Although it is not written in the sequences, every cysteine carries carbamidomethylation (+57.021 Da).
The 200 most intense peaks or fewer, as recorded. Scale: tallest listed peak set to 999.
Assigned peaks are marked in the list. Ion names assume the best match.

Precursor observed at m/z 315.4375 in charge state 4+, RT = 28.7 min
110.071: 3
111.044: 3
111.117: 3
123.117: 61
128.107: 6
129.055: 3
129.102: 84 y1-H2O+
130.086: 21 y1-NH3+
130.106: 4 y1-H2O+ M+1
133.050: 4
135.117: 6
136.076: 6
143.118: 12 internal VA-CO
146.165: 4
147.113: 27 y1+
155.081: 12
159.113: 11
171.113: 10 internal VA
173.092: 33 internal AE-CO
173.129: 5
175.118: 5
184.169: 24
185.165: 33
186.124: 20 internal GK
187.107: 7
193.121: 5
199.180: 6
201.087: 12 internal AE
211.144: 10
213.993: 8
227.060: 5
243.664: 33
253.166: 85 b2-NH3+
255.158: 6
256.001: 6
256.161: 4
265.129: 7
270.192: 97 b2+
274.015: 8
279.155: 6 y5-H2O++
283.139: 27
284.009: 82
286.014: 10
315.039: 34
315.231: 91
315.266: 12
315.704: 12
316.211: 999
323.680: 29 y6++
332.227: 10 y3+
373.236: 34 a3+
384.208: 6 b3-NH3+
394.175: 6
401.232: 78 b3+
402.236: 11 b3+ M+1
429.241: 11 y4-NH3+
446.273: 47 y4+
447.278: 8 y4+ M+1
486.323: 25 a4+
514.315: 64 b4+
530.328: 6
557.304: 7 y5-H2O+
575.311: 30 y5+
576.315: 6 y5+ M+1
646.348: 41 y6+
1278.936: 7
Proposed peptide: IRMLVAENGKK [near certain]
Mass error: -1.5 ppm | Matched intensity: 34% | Bond coverage: 8 of 10 | Source protein: Cyclin-D1-binding protein 1 (CCNDBP1, O95273) | Protein positions: 258-268 | Protein's organism: Homo sapiens | Neutral mass: 1257.721 Da | Stretches of unproven order: I1-R2, G9-K10

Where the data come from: Organism: Homo sapiens. Digest: trypsin. MS/MS fragmentation: HCD.